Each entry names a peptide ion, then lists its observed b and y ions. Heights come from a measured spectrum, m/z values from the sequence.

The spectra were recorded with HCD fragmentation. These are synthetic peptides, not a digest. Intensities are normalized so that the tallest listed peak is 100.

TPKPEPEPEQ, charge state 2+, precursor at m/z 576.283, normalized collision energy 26
<147.076, 52> "y1"
<199.108, 6> "b2"
<276.119, 4> "y2"
<327.203, 14> "b3"
<373.172, 100> "y3"
<438.727, 13> "b8 2+"
<503.248, 18> "b9 2+"
<525.759, 7> "y9 2+"
<553.298, 20> "b5"
<599.267, 10> "y5"
<650.351, 4> "b6"
<779.393, 96> "b7"
<825.362, 12> "y7"
<876.446, 6> "b8"
<953.457, 5> "y8"
<1005.489, 53> "b9"

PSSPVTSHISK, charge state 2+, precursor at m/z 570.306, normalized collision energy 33
<147.113, 28> "y1"
<185.092, 57> "b2"
<234.145, 31> "y2"
<272.124, 32> "b3"
<347.229, 11> "y3"
<397.196, 5> "b8 2+"
<434.748, 48> "y8 2+"
<478.264, 29> "y9 2+"
<484.288, 13> "y4"
<497.254, 6> "b10 2+"
<521.780, 5> "y10 2+"
<571.320, 15> "y5"
<672.367, 37> "y6"
<771.436, 17> "y7"
<793.384, 7> "b8"
<868.489, 100> "y8"
<906.468, 9> "b9"
<955.521, 52> "y9"
<1042.553, 40> "y10"

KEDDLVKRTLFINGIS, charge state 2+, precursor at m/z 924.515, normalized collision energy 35
<106.050, 6> "y1"
<219.134, 15> "y2"
<258.145, 25> "b2"
<373.172, 46> "b3"
<488.199, 48> "b4"
<599.843, 40> "b10 2+"
<601.283, 17> "b5"
<673.377, 100> "b11 2+"
<700.351, 27> "b6"
<729.919, 38> "b12 2+"
<786.941, 46> "b13 2+"
<815.452, 79> "b14 2+"
<828.446, 12> "b7"
<871.994, 48> "b15 2+"
<1020.584, 19> "y9"
<1148.679, 31> "y10"
<1247.747, 25> "y11"
<1345.747, 19> "b11"
<1360.831, 12> "y12"

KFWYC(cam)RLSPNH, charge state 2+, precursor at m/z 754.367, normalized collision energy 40
<156.077, 100> "y1"
<270.120, 7> "y2"
<276.171, 4> "b2"
<367.172, 13> "y3"
<454.204, 4> "y4"
<723.390, 2> "y6"
<883.420, 5> "y7"
<941.445, 3> "b6"
<1046.484, 8> "y8"
<1141.561, 3> "b8"
<1232.563, 7> "y9"
<1352.657, 2> "b10"
<1379.631, 2> "y10"